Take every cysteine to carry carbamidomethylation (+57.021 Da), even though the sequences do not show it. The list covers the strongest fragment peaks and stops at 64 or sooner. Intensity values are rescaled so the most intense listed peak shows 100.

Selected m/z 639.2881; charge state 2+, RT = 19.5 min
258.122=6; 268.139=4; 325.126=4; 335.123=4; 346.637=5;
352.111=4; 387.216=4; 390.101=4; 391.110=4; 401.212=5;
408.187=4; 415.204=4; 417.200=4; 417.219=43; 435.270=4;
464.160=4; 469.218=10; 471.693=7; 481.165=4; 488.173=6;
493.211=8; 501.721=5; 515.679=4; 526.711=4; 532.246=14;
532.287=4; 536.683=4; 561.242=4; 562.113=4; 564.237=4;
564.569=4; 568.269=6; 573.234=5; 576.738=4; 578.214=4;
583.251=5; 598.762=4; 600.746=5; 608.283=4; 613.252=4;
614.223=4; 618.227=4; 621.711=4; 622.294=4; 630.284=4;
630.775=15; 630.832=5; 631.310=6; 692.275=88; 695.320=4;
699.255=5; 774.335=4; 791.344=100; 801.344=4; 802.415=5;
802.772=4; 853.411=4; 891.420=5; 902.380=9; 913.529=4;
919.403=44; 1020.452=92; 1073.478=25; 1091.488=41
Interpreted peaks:
mz,ion
791.344,y(6)
1020.452,y(8)
692.275,y(5)
919.403,y(7)
417.219,y(3)
1091.488,y(9)
1073.478,y(9)-H2O
630.775,precursor-NH3²⁺
532.246,y(4)
469.218,b(4)-H2O
902.380,y(7)-NH3
258.122,b(2)
501.721,y(8)-H2O²⁺
630.284,precursor-H2O²⁺
Plausible peptides:
1. WATQVCDNQR (prob. 99%)
Modified residues: only the fixed ones
Formula: C52H80N18O18S
Calculated mass: 1276.5619 Da
Bonds covered: 7 of 9
Measured neutral mass: 1276.562 Da
Residues the ladder does not order: N8-R10

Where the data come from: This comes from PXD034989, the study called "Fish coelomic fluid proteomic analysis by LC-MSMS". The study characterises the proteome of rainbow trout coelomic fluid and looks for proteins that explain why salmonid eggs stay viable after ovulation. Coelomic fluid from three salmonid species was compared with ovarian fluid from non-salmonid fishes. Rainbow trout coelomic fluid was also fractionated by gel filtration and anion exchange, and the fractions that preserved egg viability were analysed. Protease used: trypsin. For these measurements the instrument was timsTOF Pro.